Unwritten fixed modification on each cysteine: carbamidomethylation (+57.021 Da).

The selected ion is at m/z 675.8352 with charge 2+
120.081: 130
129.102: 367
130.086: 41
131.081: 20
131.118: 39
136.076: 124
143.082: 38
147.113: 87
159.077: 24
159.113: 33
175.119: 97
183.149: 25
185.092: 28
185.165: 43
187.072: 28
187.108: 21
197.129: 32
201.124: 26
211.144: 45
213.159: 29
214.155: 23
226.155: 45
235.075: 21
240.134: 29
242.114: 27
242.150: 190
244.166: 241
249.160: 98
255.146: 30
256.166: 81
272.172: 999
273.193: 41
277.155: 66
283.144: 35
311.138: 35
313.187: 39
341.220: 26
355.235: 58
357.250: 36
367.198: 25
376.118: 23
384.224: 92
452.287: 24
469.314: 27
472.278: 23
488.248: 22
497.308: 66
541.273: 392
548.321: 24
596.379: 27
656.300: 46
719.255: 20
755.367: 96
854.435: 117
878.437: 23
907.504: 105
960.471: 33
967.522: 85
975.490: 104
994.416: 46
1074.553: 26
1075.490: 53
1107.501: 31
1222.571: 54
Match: KFDMELDDLPK
Confidence: 99%
Next best: none in contention
Molecular formula: C60H95N13O20S
Calculated mass: 1349.6537 Da
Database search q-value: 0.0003
Measured neutral mass: 1349.656 Da
Order not shown by the fragments: M4-D7
Matched peaks: immonium F at 120.081; y1-18 at 129.102; y1-17 at 130.086; y1 at 147.113; y2-18 at 226.155; y2 at 244.166; y3 at 357.250; y4 at 472.278; y8 at 960.471; b8 at 994.416; y9 at 1075.490; b9 at 1107.501; y10 at 1222.571

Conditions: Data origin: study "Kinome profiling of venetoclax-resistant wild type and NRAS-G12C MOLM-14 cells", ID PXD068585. Sample: Homo sapiens. Conditions of this sample: strain: MOLM-14; material: cells; genotype: NRAS G12C; extract: multiplexed kinase inhibitor bead enrichment. The digesting enzyme was trypsin. The instrument was Q Exactive HF, and the fragmentation method was HCD.